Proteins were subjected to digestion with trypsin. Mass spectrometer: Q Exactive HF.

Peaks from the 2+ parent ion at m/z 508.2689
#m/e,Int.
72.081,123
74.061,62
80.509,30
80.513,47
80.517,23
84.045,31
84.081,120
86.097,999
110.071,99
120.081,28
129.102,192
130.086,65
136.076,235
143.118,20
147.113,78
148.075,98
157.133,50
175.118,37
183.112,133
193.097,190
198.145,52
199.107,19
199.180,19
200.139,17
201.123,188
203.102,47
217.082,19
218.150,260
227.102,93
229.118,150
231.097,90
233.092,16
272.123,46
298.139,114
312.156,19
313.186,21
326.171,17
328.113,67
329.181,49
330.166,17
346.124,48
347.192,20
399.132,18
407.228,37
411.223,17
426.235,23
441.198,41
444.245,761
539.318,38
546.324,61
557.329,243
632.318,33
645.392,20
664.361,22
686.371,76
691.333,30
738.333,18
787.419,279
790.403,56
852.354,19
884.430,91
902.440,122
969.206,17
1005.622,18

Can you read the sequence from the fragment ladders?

The precursor's neutral mass is 1014.523 Da, given m/z 508.2689 and charge 2+.

y ladder (C-terminus first), start = water + proton (19.018):
y1 147.113: +128.095 = K
y2 218.150: +71.037 = A
y3 347.192: +129.042 = E
y4 444.245: +97.053 = P
y5 557.329: +113.084 = L/I
y6 686.371: +129.042 = E
y7 787.419: +101.048 = T
y8 902.440: +115.021 = D
Remaining mass between the last y ion and MH+: 113.09 = L/I

From a start of one proton (1.007), the b ions read from the N-terminal end:
b2 229.118: +228.111 = a gap that may be D + L/I, or E + V, or M + P (this step gives no order)
b3 330.166: +101.048 = T

The peptide that matches is LDTELPEAK, with a calculated mass of 1014.523 Da. The masses do not tell L from I, so that choice is not read from the ladders.

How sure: 0.99
Annotation: 147.11 (y1+), 218.15 (y2+), 347.19 (y3+), 444.25 (y4+), 557.33 (y5+), 686.37 (y6+), 787.42 (y7+), 902.44 (y8+), 229.12 (b2+), 330.17 (b3+), 129.10 (y1-H2O+), 130.09 (y1-NH3+), 200.14 (y2-H2O+), 329.18 (y3-H2O+), 426.24 (y4-H2O+), 539.32 (y5-H2O+), 884.43 (y8-H2O+), 312.16 (b3-H2O+), 441.20 (b4-H2O+), 201.12 (a2+), 199.11 (internal-PE-CO), 203.10 (internal-TE-CO), 217.08 (internal-DT), 227.10 (internal-PE), 231.10 (internal-TE), 298.14 (internal-PEA), 328.11 (internal-DTE-H2O), 346.12 (internal-DTE), 411.22 (internal-LPEA), 74.06 (imm(T)), 84.05 (imm(E-H2O)), 84.08 (imm(K-NH3)), 86.10 (imm(L/I))